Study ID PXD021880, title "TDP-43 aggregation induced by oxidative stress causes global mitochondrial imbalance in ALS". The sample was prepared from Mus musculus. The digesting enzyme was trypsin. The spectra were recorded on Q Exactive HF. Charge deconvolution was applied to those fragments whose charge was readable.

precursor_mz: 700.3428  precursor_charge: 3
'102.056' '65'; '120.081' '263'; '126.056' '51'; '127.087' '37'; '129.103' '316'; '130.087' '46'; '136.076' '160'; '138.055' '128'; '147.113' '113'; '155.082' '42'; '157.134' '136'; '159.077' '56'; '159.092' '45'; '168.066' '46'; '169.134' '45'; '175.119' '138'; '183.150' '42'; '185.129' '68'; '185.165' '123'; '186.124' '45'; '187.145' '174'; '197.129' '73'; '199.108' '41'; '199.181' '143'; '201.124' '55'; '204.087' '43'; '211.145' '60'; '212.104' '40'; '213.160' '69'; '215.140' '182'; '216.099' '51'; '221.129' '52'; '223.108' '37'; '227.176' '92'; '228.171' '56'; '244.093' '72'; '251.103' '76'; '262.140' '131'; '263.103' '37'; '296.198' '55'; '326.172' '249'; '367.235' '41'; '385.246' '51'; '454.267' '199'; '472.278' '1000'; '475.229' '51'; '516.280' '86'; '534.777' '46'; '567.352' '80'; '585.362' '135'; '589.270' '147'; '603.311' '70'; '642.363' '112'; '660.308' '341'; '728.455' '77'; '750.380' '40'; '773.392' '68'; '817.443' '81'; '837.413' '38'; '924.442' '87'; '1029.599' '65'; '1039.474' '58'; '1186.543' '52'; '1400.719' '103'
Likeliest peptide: KVWLDPNETNEIANANS[+27.9949]R, 0.40; none of these, 0.60
Matched peaks: 102.06 = immonium E, 159.09 = immonium W, 175.12 = y1, 211.15 = b2-NH3, 228.17 = b2, 475.23 = y4, 589.27 = y5, 642.36 = b5, 660.31 = y6, 773.39 = y7